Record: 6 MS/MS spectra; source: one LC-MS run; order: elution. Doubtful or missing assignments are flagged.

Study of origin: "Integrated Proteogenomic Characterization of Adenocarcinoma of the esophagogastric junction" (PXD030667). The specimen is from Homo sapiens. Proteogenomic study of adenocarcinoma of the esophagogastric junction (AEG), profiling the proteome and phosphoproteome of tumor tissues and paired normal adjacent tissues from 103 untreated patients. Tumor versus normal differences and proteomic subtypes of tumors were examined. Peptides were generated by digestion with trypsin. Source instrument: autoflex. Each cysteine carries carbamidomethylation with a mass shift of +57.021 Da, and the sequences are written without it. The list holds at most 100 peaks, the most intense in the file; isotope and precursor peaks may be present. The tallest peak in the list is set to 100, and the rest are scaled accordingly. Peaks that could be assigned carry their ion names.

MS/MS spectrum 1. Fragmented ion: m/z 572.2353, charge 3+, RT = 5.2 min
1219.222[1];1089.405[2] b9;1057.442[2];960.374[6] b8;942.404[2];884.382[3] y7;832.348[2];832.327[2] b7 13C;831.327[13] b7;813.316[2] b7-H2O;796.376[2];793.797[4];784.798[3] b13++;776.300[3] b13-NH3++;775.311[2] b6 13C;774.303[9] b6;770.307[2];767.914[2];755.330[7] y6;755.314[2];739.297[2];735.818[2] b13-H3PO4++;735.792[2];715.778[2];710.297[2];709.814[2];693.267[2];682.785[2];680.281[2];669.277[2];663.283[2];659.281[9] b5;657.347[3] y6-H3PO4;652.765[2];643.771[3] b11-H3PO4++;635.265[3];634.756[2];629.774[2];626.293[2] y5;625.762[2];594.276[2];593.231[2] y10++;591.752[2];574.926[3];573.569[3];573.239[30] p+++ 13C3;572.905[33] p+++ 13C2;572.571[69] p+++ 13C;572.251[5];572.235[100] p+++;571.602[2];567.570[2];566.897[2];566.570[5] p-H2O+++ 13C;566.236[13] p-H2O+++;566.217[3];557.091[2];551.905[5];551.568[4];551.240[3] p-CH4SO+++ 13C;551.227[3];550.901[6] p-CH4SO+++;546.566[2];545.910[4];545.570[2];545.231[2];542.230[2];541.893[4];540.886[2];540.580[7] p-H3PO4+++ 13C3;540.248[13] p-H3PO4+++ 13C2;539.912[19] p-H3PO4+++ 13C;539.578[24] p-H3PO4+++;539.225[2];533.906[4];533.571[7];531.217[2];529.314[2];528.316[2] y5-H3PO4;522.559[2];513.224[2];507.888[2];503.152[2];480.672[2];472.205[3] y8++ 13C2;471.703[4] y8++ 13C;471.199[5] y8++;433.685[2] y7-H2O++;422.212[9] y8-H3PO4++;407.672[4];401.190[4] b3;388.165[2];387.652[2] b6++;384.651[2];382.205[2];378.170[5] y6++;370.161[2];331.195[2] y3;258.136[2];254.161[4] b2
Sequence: RPM[+15.9949]EEDGEEKS[+79.9663]PSK (95%)
Calculated monoisotopic mass: 1713.6917 Da
Explained intensity: 75%
Protein match: Interleukin enhancer-binding factor 3 (ILF3, Q12906)
Protein's organism: Homo sapiens

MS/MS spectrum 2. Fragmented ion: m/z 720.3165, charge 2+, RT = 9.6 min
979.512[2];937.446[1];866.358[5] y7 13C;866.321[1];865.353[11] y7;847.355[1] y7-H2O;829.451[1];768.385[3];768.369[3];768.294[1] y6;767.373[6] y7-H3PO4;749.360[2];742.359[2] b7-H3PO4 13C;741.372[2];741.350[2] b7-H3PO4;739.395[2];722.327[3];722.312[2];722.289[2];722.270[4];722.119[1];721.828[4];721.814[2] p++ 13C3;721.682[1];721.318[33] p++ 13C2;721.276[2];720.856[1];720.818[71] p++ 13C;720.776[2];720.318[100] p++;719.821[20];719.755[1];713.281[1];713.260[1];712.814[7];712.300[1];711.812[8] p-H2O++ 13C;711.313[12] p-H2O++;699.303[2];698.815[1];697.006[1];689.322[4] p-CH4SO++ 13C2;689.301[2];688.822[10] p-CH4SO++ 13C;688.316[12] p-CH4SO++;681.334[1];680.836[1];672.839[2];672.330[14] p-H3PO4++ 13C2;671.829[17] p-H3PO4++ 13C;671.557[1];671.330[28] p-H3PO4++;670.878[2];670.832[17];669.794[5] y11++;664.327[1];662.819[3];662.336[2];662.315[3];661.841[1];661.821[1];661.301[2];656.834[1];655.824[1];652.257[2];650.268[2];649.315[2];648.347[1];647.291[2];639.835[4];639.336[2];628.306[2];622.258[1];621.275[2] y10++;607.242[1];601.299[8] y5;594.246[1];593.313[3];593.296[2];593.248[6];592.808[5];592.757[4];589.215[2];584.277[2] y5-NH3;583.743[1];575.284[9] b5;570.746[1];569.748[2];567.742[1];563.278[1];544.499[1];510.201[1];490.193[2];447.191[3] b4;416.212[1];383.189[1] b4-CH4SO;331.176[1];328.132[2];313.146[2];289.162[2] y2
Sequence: TPTM[+15.9949]KPS[+79.9663]PSQNR (95%)
Calculated monoisotopic mass: 1438.6276 Da
Explained intensity: 68%
Protein match: Striated muscle preferentially expressed protein kinase (SPEG, Q15772)
Protein's organism: Homo sapiens

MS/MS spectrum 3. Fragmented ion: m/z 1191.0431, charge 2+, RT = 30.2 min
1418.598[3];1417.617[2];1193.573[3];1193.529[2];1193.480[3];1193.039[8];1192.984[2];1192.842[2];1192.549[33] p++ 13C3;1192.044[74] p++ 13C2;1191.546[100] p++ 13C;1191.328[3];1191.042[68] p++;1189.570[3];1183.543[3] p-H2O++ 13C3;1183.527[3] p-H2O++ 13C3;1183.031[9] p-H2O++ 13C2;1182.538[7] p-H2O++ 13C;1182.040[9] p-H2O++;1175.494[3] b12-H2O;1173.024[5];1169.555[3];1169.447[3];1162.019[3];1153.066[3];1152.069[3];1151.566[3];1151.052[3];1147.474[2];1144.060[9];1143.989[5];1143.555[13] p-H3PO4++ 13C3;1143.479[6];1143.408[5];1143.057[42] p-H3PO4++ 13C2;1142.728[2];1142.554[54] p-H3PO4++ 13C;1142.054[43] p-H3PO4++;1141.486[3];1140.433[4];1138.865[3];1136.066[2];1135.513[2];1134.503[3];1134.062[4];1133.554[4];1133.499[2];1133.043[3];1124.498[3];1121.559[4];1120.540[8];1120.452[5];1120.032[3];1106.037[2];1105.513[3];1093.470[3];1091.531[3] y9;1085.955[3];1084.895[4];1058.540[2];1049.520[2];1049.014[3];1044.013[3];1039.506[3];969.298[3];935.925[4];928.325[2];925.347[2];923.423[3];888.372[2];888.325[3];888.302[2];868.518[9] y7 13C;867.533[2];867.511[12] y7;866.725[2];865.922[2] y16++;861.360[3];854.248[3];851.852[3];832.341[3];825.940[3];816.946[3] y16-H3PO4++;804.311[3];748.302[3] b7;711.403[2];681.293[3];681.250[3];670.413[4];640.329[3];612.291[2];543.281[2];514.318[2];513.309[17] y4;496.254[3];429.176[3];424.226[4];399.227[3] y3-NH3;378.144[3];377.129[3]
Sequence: TSQCSSPSLSASPGS[+79.9663]PTRPQIR (65%) / TSQCSSPSLSAS[+79.9663]PGSPTRPQIR (15%) / anything else (20%)

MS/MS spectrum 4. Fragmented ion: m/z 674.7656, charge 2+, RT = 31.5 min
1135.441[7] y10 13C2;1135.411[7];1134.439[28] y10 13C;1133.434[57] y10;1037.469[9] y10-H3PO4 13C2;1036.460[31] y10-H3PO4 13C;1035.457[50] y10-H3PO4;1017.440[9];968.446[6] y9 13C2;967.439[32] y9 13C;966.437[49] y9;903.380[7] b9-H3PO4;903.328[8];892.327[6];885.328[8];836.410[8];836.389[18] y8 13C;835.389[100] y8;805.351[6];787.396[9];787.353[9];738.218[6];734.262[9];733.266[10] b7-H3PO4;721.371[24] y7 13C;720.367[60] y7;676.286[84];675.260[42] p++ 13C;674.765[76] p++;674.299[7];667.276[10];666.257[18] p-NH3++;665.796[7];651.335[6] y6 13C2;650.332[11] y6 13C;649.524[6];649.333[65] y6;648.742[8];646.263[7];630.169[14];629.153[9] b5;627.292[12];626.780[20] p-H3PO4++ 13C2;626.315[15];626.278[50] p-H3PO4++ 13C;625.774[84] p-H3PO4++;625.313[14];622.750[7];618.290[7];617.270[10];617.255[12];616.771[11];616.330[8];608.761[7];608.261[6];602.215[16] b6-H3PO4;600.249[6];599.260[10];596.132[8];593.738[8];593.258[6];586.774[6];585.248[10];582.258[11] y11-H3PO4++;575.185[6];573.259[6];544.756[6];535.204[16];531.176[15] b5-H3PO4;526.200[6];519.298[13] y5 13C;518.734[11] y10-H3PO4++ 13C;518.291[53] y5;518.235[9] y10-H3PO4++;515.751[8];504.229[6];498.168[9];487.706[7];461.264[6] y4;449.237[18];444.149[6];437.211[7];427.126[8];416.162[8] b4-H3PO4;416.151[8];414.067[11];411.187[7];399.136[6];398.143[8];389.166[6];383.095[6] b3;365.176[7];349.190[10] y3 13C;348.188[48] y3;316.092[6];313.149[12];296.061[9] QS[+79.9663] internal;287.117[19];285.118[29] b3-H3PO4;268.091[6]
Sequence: SQS[+79.9663]MDAMGLSNK (98%)
Calculated monoisotopic mass: 1347.5200 Da
Explained intensity: 65%
Protein match: Rap1 GTPase-activating protein 1 (RAP1GAP, P47736)
Protein's organism: Homo sapiens

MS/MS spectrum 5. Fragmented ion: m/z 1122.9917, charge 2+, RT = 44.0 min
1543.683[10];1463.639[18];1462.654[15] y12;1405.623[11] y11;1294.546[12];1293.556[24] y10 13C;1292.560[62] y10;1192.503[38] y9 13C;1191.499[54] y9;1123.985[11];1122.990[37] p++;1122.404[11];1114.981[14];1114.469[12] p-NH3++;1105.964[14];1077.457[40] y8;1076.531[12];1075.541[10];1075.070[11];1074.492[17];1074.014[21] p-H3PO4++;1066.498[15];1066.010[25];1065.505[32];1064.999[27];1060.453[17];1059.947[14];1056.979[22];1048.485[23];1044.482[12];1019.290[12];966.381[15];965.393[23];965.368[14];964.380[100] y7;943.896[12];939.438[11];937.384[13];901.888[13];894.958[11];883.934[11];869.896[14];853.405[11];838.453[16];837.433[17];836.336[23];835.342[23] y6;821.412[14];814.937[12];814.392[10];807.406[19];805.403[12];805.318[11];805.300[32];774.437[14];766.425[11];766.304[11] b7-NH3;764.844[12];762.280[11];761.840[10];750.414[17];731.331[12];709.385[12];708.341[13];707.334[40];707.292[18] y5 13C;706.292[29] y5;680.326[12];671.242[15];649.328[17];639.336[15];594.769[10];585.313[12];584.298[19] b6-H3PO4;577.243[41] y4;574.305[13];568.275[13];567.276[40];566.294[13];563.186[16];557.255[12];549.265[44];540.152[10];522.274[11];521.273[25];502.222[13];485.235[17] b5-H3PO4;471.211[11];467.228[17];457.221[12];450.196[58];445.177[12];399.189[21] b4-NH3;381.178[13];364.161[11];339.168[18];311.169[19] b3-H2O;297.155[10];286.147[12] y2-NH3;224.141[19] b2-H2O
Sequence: QLSSS[+79.9663]VTGLTNIEEENCQR (60%) / QLSSSVT[+79.9663]GLTNIEEENCQR (20%) / QLS[+79.9663]SSVTGLTNIEEENCQR (10%) / QLSS[+79.9663]SVTGLTNIEEENCQR (5%)
Protein match: Ras GTPase-activating-like protein IQGAP1 (IQGAP1, P46940)
Protein's organism: Homo sapiens

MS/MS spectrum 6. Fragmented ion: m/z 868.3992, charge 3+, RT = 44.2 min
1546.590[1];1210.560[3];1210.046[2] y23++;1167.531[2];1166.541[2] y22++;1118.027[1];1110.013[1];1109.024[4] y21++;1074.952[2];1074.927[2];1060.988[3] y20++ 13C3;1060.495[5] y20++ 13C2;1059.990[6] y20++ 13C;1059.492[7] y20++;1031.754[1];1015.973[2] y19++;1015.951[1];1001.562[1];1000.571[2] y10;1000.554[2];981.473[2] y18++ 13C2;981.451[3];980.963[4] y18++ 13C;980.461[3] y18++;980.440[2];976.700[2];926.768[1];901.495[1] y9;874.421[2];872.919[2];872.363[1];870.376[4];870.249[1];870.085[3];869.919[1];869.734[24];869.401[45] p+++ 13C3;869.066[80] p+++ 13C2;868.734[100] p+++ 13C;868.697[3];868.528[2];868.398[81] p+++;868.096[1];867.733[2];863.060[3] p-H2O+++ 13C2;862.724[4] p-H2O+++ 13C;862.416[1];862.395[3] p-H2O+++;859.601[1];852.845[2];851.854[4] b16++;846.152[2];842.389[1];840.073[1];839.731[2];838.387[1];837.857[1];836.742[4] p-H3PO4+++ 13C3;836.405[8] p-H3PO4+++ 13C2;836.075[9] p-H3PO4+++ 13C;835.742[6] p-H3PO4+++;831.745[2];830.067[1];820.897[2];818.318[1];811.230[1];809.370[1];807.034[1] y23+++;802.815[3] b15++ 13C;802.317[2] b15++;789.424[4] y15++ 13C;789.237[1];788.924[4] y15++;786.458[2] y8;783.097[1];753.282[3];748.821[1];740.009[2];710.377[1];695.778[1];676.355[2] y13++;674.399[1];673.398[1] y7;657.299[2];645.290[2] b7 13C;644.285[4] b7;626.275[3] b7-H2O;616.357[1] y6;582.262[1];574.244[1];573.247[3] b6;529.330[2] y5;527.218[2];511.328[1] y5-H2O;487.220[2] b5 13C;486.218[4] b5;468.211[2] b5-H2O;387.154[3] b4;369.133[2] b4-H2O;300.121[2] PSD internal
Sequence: SPSDVSASES[+79.9663]PQHDVVDLGSTAPLK (95%)
Calculated monoisotopic mass: 2602.1800 Da
Explained intensity: 80%
Protein match: Transmembrane protein 102 (TMEM102, Q8N9M5)
Protein's organism: Homo sapiens